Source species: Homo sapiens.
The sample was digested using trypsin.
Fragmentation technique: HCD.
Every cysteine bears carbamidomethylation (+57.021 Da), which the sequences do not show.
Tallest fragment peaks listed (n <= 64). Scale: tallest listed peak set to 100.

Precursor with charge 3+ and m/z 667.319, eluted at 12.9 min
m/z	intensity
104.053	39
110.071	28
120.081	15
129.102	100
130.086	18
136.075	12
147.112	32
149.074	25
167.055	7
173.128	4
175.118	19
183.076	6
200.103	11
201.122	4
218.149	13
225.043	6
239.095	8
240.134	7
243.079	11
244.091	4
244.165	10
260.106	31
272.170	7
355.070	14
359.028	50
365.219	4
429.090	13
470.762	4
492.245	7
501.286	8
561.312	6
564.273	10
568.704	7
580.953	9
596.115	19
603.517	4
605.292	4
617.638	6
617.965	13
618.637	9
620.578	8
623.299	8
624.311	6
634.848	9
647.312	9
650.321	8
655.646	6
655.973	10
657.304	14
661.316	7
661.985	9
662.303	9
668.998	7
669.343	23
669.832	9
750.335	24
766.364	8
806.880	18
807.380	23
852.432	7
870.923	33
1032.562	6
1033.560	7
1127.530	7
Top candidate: MQKLGEGEGSMTKEEFAK
ID confidence: 0.99
Mods: none | Chemical formula: C84H138N22O30S2 | Share of listed intensity explained: 53% | Neutral mass: 1998.935 Da | Residues whose order the peaks leave open: M1-Q2, G5-E6, G7-E8, G9-S10, M11-K13
Assignments: immonium M (104.053), immonium F (120.081), y1-H2O (129.102), y1-NH3 (130.086), y1 (147.112), y2-NH3 (201.122), y2 (218.149), b2-NH3 (243.079), GEG internal (244.091), b2 (260.106), y3 (365.219), y8++ (492.245), b4 (501.286), y10++ (564.273), y16+++ (580.953), y5-H2O (605.292), y5 (623.299), y12++ (657.304), p-H2O+++ (661.316), b6-H2O (669.343), y14++ (750.335), y15++ (806.880), y15++ isotope (807.380), y16++ (870.923), y10 (1127.530)